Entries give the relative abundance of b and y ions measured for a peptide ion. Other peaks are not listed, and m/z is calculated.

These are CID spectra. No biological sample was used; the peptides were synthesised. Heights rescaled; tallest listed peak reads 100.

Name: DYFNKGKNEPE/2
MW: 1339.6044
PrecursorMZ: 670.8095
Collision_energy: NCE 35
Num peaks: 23
245.113 71 y2
279.098 15 b2
374.156 3 y3
401.209 2 y7(2+)
426.166 7 b3
427.214 2 b7(2+)
458.230 11 y8(2+)
484.235 2 b8(2+)
488.199 3 y4
531.764 44 y9(2+)
540.209 13 b4
548.757 6 b9(2+)
597.283 20 b10(2+)
613.296 67 y10(2+)
616.294 8 y5
673.315 4 y6
725.325 4 b6
801.410 26 y7
853.420 16 b7
915.453 31 y8
967.463 7 b8
1062.521 15 y9
1096.506 100 b9

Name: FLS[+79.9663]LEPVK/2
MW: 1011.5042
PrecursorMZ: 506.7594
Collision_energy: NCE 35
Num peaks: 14
147.113 13 y1
246.181 9 y2
261.160 55 b2
343.234 50 y3
376.683 19 y6(2+)
428.158 35 b3
472.277 32 y4
541.242 4 b4
585.361 25 y5
670.285 19 b5
752.359 100 y6
767.338 10 b6
865.443 25 y7
866.406 17 b7

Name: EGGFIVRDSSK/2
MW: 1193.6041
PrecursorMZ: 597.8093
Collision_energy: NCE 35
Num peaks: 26
187.071 2 b2
234.145 14 y2
244.093 6 b3
296.656 4 y5(2+)
321.177 60 y3
346.190 7 y6(2+)
380.211 1 b7(2+)
391.161 18 b4
402.732 9 y7(2+)
436.204 16 y4
476.267 33 y8(2+)
481.241 4 b9(2+)
504.245 38 b5
524.757 7 b10(2+)
533.288 100 y10(2+)
592.305 14 y5
603.314 3 b6
691.373 72 y6
759.415 10 b7
804.457 44 y7
874.442 74 b8
951.526 5 y8
961.474 16 b9
1008.547 3 y9
1048.506 32 b10
1065.569 2 y10